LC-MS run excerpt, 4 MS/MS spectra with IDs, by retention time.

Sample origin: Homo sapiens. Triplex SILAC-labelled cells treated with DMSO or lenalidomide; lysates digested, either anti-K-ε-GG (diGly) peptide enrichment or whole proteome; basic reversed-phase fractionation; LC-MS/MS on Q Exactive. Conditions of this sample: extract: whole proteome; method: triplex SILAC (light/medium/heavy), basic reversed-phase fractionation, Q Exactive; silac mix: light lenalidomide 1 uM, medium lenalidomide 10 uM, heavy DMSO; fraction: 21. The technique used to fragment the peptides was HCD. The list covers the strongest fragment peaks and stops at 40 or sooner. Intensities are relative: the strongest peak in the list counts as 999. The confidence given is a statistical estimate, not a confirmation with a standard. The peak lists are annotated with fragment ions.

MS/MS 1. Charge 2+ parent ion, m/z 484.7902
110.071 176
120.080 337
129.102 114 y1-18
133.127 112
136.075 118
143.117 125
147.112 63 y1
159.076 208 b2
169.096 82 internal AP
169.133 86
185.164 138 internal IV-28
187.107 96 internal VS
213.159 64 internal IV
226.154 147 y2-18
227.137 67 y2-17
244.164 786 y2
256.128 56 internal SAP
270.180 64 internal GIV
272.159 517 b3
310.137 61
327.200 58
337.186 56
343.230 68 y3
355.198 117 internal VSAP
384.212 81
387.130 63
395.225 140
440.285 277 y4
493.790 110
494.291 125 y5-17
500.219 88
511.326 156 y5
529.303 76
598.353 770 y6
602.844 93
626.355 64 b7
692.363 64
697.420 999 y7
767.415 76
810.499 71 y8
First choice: TGIVSAPVPK - almost certain, 99%
Elemental formula: C44H77N11O13 | Theoretical neutral mass: 967.5702 Da

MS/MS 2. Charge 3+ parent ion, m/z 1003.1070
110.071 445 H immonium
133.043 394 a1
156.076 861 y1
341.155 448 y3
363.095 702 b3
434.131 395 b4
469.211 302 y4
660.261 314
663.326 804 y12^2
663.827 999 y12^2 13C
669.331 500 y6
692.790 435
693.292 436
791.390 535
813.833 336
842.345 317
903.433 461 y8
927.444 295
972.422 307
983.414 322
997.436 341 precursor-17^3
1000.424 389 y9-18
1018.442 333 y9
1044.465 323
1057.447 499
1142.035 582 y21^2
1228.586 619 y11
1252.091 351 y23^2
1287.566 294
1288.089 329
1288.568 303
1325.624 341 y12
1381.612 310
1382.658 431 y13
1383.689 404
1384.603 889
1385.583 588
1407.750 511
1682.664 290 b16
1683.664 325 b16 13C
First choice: C(cam)SDAAGYPHATHDLEGPPLDAYSIQGQH - highly likely, 90%
Elemental formula: C129H187N37O45S | Theoretical neutral mass: 3006.3202 Da

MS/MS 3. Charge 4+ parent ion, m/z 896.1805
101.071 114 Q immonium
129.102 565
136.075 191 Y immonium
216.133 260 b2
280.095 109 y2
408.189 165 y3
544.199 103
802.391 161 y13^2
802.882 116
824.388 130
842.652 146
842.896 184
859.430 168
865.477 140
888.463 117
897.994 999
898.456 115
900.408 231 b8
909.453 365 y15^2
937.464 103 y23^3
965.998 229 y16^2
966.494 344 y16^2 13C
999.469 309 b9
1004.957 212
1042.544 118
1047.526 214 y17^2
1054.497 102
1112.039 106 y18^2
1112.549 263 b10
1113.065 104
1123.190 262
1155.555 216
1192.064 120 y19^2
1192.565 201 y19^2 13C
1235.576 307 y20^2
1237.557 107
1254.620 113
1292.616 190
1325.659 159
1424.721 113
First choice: SKPESNEQVLSC(cam)EYITLNEPKREDDVIKTC(cam) - highly likely, 90%
Elemental formula: C150H245N41O56S2 | Theoretical neutral mass: 3580.7025 Da

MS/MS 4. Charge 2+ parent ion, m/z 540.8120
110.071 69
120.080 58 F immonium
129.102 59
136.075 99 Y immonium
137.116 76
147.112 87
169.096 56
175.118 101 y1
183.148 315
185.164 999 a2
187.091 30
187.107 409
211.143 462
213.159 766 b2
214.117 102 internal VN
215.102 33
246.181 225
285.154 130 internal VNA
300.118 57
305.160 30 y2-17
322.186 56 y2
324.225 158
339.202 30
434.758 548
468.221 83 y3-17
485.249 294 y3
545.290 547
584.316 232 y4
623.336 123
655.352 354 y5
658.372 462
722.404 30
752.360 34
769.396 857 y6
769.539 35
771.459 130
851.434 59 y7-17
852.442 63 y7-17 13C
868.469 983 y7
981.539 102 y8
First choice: VLVNAVYFR - almost certain, 99%
Elemental formula: C52H81N13O12 | Theoretical neutral mass: 1079.6128 Da